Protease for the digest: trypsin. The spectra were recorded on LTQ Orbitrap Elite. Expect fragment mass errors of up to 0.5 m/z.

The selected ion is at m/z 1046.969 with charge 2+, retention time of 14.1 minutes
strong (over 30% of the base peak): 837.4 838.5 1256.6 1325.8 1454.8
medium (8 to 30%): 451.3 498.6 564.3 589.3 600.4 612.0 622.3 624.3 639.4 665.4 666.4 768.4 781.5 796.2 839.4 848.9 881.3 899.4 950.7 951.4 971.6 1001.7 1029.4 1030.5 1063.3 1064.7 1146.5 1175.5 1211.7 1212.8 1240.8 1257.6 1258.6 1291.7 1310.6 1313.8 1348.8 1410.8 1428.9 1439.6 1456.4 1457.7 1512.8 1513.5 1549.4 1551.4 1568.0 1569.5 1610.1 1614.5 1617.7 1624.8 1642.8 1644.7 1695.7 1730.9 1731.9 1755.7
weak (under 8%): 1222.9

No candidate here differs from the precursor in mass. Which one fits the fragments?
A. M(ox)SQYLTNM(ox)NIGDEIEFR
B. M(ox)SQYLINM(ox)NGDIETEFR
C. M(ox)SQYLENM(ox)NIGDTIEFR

Option C.

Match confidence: very high, 99%
Annotated peaks: 451.3 y3+, 564.3 y4+, 622.3 b5-NH3+, 639.4 b5+, 665.4 y5+, 768.4 b6+, 837.4 y7+, 838.5 y7+ isotope, 950.7 y8+, 1029.4 b8+, 1064.7 y9+, 1211.7 y10+, 1212.8 y10+ isotope, 1256.6 b10+, 1257.6 b10+ isotope, 1313.8 b11+, 1325.8 y11+, 1410.8 b12-H2O+, 1428.9 b12+, 1454.8 y12+, 1512.8 b13-NH3+, 1568.0 y13+, 1624.8 b14-H2O+, 1642.8 b14+, 1730.9 y14+, 1731.9 y14+ isotope